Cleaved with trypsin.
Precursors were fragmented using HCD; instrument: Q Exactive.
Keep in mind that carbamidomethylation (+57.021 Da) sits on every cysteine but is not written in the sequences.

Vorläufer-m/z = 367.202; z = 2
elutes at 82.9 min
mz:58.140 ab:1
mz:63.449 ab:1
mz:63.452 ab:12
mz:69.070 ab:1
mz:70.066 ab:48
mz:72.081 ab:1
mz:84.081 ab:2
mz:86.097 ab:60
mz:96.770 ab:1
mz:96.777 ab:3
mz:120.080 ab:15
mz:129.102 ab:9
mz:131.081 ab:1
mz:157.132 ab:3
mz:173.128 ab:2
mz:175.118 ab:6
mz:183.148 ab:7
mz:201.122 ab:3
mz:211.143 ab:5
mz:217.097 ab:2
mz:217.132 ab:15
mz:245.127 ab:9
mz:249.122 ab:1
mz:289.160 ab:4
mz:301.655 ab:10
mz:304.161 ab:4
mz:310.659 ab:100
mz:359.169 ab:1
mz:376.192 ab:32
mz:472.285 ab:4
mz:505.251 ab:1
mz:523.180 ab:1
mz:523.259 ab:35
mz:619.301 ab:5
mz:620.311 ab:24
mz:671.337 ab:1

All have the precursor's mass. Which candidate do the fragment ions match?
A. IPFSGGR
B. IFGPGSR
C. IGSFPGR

A: IPFSGGR.

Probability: 0.95
Explained peaks: 70.066 = immonium P | 86.097 = immonium L/I | 120.080 = immonium F | 175.118 = y1+ | 183.148 = a2+ | 211.143 = b2+ | 217.132 = internal-PF-CO | 245.127 = internal-PF | 289.160 = y3+ | 301.655 = y6-H2O++ | 310.659 = y6++ | 359.169 = y4-NH3+ | 376.192 = y4+ | 505.251 = y5-H2O+ | 523.259 = y5+ | 620.311 = y6+